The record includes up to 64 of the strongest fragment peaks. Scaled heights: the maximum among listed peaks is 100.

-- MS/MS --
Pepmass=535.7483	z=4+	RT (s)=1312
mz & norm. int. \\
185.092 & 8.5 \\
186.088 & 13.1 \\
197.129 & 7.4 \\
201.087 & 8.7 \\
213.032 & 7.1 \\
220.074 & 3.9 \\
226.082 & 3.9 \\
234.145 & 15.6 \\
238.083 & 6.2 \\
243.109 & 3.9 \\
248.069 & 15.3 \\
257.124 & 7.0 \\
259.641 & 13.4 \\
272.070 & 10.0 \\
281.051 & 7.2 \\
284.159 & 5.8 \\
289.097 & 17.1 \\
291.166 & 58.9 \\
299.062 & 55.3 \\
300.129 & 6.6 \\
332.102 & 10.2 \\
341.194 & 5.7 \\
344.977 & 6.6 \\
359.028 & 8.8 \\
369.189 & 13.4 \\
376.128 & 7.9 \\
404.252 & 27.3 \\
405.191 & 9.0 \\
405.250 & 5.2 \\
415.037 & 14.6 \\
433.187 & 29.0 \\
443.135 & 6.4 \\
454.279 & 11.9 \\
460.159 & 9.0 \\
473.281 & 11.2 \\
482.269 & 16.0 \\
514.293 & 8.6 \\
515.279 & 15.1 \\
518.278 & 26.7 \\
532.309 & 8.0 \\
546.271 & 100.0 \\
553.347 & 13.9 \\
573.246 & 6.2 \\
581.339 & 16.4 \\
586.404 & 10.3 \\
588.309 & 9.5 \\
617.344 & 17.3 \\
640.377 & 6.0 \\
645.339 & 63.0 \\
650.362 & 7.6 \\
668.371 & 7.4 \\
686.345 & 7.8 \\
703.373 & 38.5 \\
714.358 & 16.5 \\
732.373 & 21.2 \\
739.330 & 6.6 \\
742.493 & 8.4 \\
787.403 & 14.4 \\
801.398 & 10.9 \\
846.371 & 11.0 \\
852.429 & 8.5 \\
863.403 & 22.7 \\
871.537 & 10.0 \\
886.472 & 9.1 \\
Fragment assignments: 186.088: internal-GQ, 220.074: internal-SC[Carbamidomethyl]-CO, 234.145: y2, 243.109: internal-NQ, 248.069: internal-SC[Carbamidomethyl], 257.124: internal-QAG, 289.097: internal-C[Carbamidomethyl]Q, 291.166: y3, 300.129: internal-GNQ, 332.102: internal-C[Carbamidomethyl]GN, 369.189: b3-CH4SO, 376.128: internal-SC[Carbamidomethyl]Q, 404.252: y4, 405.191: a3, 433.187: b3, 460.159: internal-QC[Carbamidomethyl]GN, 482.269: b4-CH4SO, 514.293: y5-H2O, 515.279: y5-NH3, 518.278: a4, 532.309: y5, 546.271: b4, 581.339: b5-CH4SO, 617.344: a5, 645.339: b5, 668.371: b6-CH4SO, 686.345: y7-NH3, 703.373: y7, 714.358: b6-H2O, 732.373: b6, 846.371: y8-NH3, 863.403: y8
Peptide: M[Oxidation]REIVSC[Carbamidomethyl]QAGQC[Carbamidomethyl]GNQIGSK with an M+1 precursor - 0.90
PTMs: oxidation on M1, carbamidomethylation on C7 and carbamidomethylation on C12
Molecular formula: C83H143N29O31S3
Theoretical neutral mass: 2137.9667 Da
Explained intensity: 66%
Measured neutral mass: 2138.964 Da (M+1 peak)
Stretches of unproven order: M1-E3, C7-Q11, G13-N14, S18-K19

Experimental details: The material is from Leishmania mexicana MHOM/GT/2001/U1103. Sample details: strain: MHOM/GT/2001/U1103 Cas9 T7; material: flagellar skeletons (axonemes) of promastigotes; genotype: parental (Cas9 T7); extract: detergent- and salt-insoluble flagellar skeleton fraction. For digestion, trypsin was used. The mass spectrometer used was Q Exactive, with HCD as the fragmentation method.